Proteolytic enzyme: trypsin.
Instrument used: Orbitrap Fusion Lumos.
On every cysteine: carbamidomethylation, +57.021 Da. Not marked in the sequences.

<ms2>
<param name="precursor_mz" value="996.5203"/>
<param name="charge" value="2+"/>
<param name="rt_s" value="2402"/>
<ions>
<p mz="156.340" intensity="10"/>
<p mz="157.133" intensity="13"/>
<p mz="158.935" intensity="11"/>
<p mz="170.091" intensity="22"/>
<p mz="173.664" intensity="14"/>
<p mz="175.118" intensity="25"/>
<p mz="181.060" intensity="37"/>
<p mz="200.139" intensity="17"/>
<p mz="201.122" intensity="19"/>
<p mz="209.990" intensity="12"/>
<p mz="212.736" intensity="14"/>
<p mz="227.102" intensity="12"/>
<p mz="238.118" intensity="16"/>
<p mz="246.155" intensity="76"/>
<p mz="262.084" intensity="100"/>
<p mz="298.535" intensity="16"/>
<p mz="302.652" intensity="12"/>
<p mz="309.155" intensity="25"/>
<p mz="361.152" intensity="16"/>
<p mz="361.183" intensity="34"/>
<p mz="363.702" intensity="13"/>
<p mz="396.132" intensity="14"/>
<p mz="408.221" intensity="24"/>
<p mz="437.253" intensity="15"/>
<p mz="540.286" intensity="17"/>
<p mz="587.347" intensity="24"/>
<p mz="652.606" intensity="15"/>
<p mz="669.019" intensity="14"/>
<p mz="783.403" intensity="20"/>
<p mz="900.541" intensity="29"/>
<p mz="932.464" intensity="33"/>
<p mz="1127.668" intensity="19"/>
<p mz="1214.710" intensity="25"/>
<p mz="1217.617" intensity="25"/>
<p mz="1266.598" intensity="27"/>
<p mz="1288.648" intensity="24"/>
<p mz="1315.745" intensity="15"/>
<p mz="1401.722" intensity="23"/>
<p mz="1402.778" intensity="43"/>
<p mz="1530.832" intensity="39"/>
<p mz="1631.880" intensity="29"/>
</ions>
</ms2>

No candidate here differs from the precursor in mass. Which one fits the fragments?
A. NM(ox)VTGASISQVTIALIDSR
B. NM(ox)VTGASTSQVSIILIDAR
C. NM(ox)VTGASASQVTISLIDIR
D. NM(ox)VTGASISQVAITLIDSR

NM(ox)VTGASTSQVSIILIDAR, candidate B. For the b and y ions, the match counts are 7 for A, 13 for B, 7 for C and 8 for D.

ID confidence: 99%
Assigned peaks:
* 175.12 = y1
* 246.16 = y2
* 361.18 = y3
* 587.35 = y5
* 900.54 = y8
* 1127.67 = y10
* 1214.71 = y11
* 1315.75 = y12
* 1402.78 = y13
* 1530.83 = y15
* 262.08 = b2
* 361.15 = b3
* 1631.88 = b16
* 201.12 = VT internal